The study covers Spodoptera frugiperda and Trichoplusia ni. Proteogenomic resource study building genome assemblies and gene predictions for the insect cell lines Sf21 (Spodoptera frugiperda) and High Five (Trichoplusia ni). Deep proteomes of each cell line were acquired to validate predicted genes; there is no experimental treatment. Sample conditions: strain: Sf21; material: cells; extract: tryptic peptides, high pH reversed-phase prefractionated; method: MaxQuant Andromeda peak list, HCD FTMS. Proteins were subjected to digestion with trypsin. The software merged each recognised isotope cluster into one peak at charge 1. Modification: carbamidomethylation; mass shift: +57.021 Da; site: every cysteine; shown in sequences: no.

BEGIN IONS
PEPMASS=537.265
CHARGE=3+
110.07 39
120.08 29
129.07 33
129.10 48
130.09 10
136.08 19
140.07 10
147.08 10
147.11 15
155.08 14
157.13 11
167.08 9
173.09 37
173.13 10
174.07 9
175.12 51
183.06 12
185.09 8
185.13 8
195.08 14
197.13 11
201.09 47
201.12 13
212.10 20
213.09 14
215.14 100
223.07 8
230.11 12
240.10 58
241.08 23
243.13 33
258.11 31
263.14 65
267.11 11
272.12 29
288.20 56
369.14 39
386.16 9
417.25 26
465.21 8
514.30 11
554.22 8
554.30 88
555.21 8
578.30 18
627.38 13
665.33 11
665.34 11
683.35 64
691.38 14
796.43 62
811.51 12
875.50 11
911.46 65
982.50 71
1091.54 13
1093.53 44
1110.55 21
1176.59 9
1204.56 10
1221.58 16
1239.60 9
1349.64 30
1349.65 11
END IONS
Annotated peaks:
  175.12 y1 +R
  288.20 y2 +I
  417.25 y3 +E
  554.30 y4 +H
  683.35 y5 +E
  796.43 y6 +I
  911.46 y7 +D
  982.50 y8 +A
  1110.55 y9 +Q
  1239.60 y10 +E
  243.13 b2 +LE
  665.34 y5-H2O
  1093.53 y9-NH3
  1221.58 y10-H2O
  1349.65 y11-H2O
  215.14 a2
  230.11 int EQ-CO
  240.10 int EQ-H2O
  258.11 int EQ
  267.11 int EH
  386.16 int QEQ
  110.07 immonium H
Best hit: LEQEQADIEHEIR
Conf.: confident
Molecular formula: C67H108N20O26
Calculated monoisotopic mass: 1608.7744 Da
Intensity explained: 54%
Cleavages seen: 11 of 12
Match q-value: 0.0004
Order taken from the database: L1-E2